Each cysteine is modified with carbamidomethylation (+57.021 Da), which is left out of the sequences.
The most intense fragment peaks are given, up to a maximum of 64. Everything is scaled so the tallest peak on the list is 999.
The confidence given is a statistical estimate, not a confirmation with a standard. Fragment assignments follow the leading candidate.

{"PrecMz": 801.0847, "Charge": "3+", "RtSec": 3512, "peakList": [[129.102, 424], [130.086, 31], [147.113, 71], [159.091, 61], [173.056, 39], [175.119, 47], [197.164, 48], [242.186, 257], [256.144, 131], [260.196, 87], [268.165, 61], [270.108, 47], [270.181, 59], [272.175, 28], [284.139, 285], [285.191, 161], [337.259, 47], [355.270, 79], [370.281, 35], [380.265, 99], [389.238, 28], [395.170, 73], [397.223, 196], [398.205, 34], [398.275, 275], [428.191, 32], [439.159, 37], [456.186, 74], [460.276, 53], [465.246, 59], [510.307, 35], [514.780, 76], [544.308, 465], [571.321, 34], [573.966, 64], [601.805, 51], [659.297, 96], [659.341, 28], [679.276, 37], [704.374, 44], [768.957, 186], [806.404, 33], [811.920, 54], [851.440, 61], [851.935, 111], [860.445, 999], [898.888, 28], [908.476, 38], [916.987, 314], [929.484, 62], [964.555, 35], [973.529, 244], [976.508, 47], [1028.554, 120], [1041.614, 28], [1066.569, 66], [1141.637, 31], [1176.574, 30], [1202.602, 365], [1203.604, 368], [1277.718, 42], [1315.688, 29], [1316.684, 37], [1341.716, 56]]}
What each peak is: 159.091 = imm W, 173.056 = b1, 175.119 = y1, 270.108 = b2, 397.223 = internal PWL, 428.191 = a3, 456.186 = b3, 510.307 = internal PWLL, 659.341 = y6, 679.276 = internal PSQHND, 704.374 = y12++, 811.920 = y14++, 851.440 = y15-H2O++, 851.935 = y15-NH3++, 860.445 = y15++, 908.476 = y16-NH3++, 916.987 = y16++, 973.529 = y17++, 1041.614 = y9, 1066.569 = y18++
Leading candidate: [+43.0058]-EPWLLPSQHNDIIRDALGQR (prob. 0.99)
PTMs: carbamylation on the N-terminus; Calculated monoisotopic mass: 2400.2298 Da; Precursor error: +1.0 ppm; Matched intensity: 35%; Measured neutral mass: 2400.232 Da; Order taken from the database: S7-Q8, H9-D11, I12-R14, D15-Q19

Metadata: Source organism: Homo sapiens. Sample conditions: clinical group: histologically normal; time: fetal; material: testis; extract: basic reversed-phase peptide fractionation; method: basic reversed-phase fractionation, LTQ Orbitrap Elite; fraction: 14. Proteins were cut into peptides with trypsin. The peptide ions were fragmented by HCD.